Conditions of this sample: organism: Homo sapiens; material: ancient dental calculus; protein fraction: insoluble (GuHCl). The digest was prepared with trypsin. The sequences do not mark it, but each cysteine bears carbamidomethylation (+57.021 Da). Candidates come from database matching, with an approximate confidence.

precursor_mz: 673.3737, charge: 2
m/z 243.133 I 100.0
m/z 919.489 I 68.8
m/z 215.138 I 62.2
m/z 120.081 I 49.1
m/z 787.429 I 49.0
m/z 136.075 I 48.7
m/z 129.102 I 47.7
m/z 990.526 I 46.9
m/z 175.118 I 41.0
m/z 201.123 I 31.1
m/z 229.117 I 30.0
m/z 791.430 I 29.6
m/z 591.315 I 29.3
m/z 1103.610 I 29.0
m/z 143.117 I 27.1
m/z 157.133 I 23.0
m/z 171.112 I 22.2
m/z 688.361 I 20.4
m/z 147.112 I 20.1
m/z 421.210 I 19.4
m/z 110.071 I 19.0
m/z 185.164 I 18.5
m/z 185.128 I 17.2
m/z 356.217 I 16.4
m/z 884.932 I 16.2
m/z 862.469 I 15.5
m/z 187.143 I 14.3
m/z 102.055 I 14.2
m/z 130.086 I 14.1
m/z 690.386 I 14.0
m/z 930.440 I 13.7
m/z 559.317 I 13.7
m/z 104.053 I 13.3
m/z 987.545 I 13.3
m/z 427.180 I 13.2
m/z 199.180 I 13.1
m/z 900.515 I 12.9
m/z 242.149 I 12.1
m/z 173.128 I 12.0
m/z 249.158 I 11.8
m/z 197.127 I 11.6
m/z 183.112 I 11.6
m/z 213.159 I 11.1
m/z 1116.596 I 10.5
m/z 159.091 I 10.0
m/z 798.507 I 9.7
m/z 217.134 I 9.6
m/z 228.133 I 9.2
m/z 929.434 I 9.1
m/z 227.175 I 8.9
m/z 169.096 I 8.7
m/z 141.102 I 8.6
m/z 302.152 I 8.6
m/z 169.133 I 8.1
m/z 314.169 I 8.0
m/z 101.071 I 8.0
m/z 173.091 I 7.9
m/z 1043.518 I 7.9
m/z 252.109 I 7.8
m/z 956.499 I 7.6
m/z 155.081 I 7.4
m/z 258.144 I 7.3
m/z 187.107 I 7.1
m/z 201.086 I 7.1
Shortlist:
#1 LELAGATVGIME[Methyl]K [about even]
Precursor neutral mass: 1344.733 Da
Peak labels:
102.06  E immonium
104.05  M immonium
129.10  y1-H2O+
130.09  y1-NH3+
147.11  y1+
215.14  a2+
242.15  internal-LAG
243.13  b2+
258.14  internal-TVG
302.15  internal-GIM
314.17  internal-ELA
356.22  b3+
421.21  y3+
591.32  y5+
690.39  y6+
791.43  y7+
862.47  y8+
919.49  y9+
990.53  y10+
1103.61  y11+